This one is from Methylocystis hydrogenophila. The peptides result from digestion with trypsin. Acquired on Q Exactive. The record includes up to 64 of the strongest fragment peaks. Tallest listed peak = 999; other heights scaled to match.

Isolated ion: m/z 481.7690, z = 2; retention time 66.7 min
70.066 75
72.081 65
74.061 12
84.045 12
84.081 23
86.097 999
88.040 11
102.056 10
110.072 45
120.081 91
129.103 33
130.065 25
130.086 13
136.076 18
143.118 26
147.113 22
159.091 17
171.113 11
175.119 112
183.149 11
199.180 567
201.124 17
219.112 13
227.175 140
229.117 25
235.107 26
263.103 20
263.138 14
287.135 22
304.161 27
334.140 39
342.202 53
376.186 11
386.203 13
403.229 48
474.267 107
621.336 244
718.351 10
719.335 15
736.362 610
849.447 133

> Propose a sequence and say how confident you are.
LLDFAVER (99%)

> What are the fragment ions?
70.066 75 ?
72.081 65 immonium V
74.061 12 ?
84.045 12 immonium E-H2O
84.081 23 ?
86.097 999 immonium L/I
88.040 11 immonium D
102.056 10 immonium E
110.072 45 ?
120.081 91 immonium F
129.103 33 ?
130.065 25 ?
130.086 13 ?
136.076 18 ?
143.118 26 int(AV-CO)
147.113 22 ?
159.091 17 ?
171.113 11 int(AV)
175.119 112 y_1
183.149 11 ?
199.180 567 a_2
201.124 17 int(LD-CO)
219.112 13 int(FA)
227.175 140 b_2
229.117 25 int(LD)
235.107 26 int(DF-CO)
263.103 20 int(DF)
263.138 14 ?
287.135 22 y_2-NH3
304.161 27 y_2
334.140 39 int(DFA)
342.202 53 b_3
376.186 11 int(LDF)
386.203 13 y_3-NH3
403.229 48 y_3
474.267 107 y_4
621.336 244 y_5
718.351 10 y_6-H2O
719.335 15 y_6-NH3
736.362 610 y_6
849.447 133 y_7

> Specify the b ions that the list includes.
b2 and b3.

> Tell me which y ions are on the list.
y1, y2, y3, y4, y5, y6 and y7.